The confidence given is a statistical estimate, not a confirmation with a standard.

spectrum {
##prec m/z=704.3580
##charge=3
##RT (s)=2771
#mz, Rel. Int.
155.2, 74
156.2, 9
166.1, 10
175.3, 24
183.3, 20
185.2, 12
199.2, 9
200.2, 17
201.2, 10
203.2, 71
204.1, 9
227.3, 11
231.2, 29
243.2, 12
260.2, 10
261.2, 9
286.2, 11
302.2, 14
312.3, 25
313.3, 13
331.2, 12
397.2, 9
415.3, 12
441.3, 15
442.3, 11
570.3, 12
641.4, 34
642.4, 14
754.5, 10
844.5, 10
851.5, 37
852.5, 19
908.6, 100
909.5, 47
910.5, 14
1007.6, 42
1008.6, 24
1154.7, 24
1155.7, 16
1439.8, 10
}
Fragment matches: 908.6 (y8) | 203.2 (a2) | 909.5 (y8 13C) | 1007.6 (y9) | 851.5 (y7) | 641.4 (y5) | 231.2 (b2) | 312.3 (y2) | 1154.7 (y10) | 1008.6 (y9 13C) | 175.3 (y1) | 852.5 (y7 13C) | 1155.7 (y10 13C) | 441.3 (y3) | 642.4 (y5 13C) | 302.2 (b3) | 570.3 (y4) | 331.2 (a4) | 844.5 (b9) | 754.5 (y6) | 1439.8 (y13)
First choice: VMAGALEGDLFVGPIAEEHR - 99%
Mass error: +0.2 ppm
Intensity explained: 68%
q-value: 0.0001
Source protein: Beta-centractin (551438, A0A7M7TFU6)
Protein positions: 47-66
Species: Apis mellifera
Neutral mass: 2110.052 Da
Residues the ladder does not order: V1-M2, G4-E7, G8-D9

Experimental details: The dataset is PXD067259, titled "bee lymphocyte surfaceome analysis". Species: Apis mellifera. The sample: material: hemocytes; extract: cell-surface tryptic shaving peptides. The digest was prepared with trypsin. Note that the data were acquired on Orbitrap Exploris 240 with HCD fragmentation. Low-resolution MS/MS; allow 0.5 m/z on fragment masses.